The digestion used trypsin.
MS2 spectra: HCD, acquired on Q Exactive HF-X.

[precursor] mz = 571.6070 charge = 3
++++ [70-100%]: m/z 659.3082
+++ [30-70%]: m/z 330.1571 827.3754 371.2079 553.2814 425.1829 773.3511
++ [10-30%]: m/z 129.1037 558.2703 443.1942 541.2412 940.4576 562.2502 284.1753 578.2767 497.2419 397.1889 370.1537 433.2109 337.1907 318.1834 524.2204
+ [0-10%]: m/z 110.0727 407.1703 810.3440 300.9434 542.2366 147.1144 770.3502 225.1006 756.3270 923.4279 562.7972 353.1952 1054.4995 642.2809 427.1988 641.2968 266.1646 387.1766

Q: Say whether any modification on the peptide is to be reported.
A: Yes, deamidation on N7.

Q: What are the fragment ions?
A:
- y_6, 659.3082
- y_6²⁺, 330.1571
- b_8, 827.3754
- y_7, 773.3511
- y_1-H2O, 129.1037
- b_5, 558.2703
- b_5-NH3, 541.2412
- b_9, 940.4576
- y_5, 562.2502
- y_11²⁺, 578.2767
- internal-PN[Deamidated]GLN, 497.2419
- y_4, 433.2109
- y_3, 318.1834
- b_8-NH3, 810.3440
- y_1, 147.1144
- b_7, 770.3502
- y_7-NH3, 756.3270
- b_9-NH3, 923.4279
- b_10, 1054.4995
- y_6-NH3, 642.2809
- b_4-NH3, 427.1988
- y_6-H2O, 641.2968
- y_7²⁺, 387.1766

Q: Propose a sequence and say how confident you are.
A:
  KSNNNPN[Deamidated]GLNPEDNGK | 95%